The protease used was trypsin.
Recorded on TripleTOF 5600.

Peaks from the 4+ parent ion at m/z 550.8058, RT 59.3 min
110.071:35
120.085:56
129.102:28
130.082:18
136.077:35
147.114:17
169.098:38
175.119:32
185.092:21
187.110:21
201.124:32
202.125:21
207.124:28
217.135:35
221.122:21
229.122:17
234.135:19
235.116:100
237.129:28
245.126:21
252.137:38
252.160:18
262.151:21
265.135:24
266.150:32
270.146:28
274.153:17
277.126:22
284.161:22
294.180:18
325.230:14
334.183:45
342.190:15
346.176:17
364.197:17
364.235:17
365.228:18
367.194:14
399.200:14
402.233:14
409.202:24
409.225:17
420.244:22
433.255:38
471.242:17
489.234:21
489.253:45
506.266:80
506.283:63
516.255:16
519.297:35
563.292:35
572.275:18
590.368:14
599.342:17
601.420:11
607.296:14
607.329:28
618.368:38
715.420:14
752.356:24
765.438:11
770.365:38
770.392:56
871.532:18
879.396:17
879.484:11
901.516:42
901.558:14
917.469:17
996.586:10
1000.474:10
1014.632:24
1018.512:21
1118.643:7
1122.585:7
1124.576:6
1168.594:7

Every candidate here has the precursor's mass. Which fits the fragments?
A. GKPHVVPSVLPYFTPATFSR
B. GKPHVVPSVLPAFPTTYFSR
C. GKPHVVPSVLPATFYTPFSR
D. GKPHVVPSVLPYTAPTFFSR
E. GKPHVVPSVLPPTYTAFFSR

Candidate C: GKPHVVPSVLPATFYTPFSR. A count of matched b and y ions gives 7 for A, 9 for B, 12 for C, 7 for D and 7 for E.

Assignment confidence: 99%
Fragment assignments: immonium H 110.071 | immonium Y 136.077 | b2-NH3 169.098 | y1 175.119 | y2-NH3 245.126 | y2 262.151 | b3-NH3 266.150 | PAT internal 270.146 | VPS internal 284.161 | TPF internal 346.176 | y3 409.225 | PHVV internal 433.255 | y4-NH3 489.253 | y4 506.266 | b5 519.297 | y5 607.329 | b6 618.368 | b7 715.420 | y6 770.392 | b9 901.516 | y7 917.469 | b10-H2O 996.586 | y8-H2O 1000.474 | y8 1018.512 | y10-H2O 1168.594